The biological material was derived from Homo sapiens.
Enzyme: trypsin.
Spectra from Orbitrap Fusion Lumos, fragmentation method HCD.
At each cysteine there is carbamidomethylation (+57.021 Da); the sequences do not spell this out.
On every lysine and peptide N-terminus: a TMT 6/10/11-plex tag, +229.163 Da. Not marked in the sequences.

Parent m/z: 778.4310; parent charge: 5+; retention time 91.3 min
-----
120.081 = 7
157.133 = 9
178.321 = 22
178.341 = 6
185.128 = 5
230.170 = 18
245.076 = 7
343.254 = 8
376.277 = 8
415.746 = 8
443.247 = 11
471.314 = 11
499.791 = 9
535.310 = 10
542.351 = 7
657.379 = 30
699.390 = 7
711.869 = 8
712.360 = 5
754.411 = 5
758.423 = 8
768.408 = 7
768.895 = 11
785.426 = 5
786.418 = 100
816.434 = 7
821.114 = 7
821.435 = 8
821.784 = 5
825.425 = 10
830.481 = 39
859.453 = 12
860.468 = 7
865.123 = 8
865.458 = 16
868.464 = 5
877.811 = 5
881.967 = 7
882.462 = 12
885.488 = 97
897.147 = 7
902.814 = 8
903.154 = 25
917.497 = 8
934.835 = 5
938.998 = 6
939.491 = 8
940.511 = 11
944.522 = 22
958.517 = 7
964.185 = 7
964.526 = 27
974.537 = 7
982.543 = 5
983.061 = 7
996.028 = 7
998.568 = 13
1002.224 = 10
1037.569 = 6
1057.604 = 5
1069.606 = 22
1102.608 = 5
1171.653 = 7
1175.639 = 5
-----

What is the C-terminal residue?
Leucine or isoleucine, symbol L/I.

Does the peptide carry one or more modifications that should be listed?
None to report.

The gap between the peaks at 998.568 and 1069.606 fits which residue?
Taking the difference yields 71.038, in agreement with alanine (A), residue mass 71.037.

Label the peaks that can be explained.
157.133,int. IA-CO
185.128,int. IA
230.170,whole tag
245.076,int. DE
343.254,b1+
415.746,y5++
471.314,b2+
542.351,b3+
657.379,b4+
699.390,int. PKDE
758.423,a5+
768.408,b5-H2O+
786.418,b5+
830.481,y5+
865.123,y18+++
865.458,y18+++ isotope
868.464,b6-NH3+
885.488,b6+
902.814,y19+++
903.154,y19+++ isotope
940.511,y20+++
944.522,y6+
964.185,y21+++
974.537,y13-NH3++
983.061,y13++
998.568,b7+
1057.604,y7+
1069.606,b8+
1102.608,y15-NH3++
1171.653,y8+
1175.639,y16++

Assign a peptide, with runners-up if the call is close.
IQADEVIAILDQEQQGKHELNINPKDEL (almost certain)

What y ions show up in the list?
y5, y6, y7, y8, y13, y16, y18, y19, y20 and y21.

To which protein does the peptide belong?
Prolyl 3-hydroxylase 2 (P3H2, Q8IVL5), residues 681 to 708.

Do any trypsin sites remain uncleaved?
2; cleavage was missed after K17 and K25.

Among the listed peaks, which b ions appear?
b1, b2, b3, b4, b5, b6, b7 and b8.